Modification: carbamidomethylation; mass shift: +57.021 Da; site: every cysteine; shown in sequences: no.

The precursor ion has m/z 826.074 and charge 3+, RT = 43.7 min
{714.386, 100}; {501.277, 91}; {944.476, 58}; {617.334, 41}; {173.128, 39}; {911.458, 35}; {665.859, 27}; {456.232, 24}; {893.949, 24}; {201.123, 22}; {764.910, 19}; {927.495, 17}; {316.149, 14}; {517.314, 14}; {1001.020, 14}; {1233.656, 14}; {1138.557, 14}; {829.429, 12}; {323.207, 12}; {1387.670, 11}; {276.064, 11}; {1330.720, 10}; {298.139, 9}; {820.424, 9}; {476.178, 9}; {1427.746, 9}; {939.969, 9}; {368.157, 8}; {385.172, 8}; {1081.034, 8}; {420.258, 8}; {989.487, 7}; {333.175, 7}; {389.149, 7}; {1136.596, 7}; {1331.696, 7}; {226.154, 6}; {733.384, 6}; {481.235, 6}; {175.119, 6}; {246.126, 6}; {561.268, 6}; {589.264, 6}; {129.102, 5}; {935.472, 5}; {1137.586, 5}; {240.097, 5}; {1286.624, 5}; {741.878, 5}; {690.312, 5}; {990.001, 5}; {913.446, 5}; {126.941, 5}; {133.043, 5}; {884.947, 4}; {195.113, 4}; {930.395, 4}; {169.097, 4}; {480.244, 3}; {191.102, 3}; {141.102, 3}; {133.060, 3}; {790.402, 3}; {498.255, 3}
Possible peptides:
* SLDCLTEETPPPPKPPTDPTQR (near certain)
Modified residues: only the fixed ones
Formula: C106H170N28O38S
Intensity explained: 81%
Bond coverage: 14 of 21
Annotated peaks:
{714.386, 100} = y13^2+; {501.277, 91} = y4; {944.476, 58} = y17^2+; {617.334, 41} = y11^2+; {173.128, 39} = a2; {911.458, 35} = y8; {665.859, 27} = y12^2+; {456.232, 24} = y8^2+; {893.949, 24} = y16^2+; {201.123, 22} = b2; {764.910, 19} = y14^2+; {927.495, 17} = unknown; {316.149, 14} = b3; {517.314, 14} = PPPPK internal; {1001.020, 14} = y18^2+; {1233.656, 14} = y11; {1138.557, 14} = y20^2+; {829.429, 12} = y15^2+; {323.207, 12} = PPK internal; {1387.670, 11} = unknown; {276.064, 11} = DC internal; {1330.720, 10} = y12; {298.139, 9} = b3-H2O; {820.424, 9} = y15-H2O^2+; {476.178, 9} = b4; {1427.746, 9} = unknown; {939.969, 9} = unknown; {368.157, 8} = unknown; {385.172, 8} = unknown; {1081.034, 8} = y19^2+; {420.258, 8} = PPPK internal; {989.487, 7} = unknown; {333.175, 7} = unknown; {389.149, 7} = LDC internal; {1136.596, 7} = y10; {1331.696, 7} = unknown; {226.154, 6} = PK internal; {733.384, 6} = unknown; {481.235, 6} = unknown; {175.119, 6} = y1; {246.126, 6} = unknown; {561.268, 6} = a5; {589.264, 6} = b5; {129.102, 5} = unknown; {935.472, 5} = y17-H2O^2+; {1137.586, 5} = unknown; {240.097, 5} = unknown; {1286.624, 5} = unknown; {741.878, 5} = unknown; {690.312, 5} = b6; {990.001, 5} = unknown; {913.446, 5} = unknown; {126.941, 5} = unknown; {133.043, 5} = immonium C(cam); {884.947, 4} = y16-H2O^2+; {195.113, 4} = PP internal; {930.395, 4} = b8-H2O; {169.097, 4} = unknown; {480.244, 3} = unknown; {191.102, 3} = unknown; {141.102, 3} = unknown; {133.060, 3} = unknown; {790.402, 3} = unknown; {498.255, 3} = unknown

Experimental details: Cleaved with trypsin. Fragmented by HCD.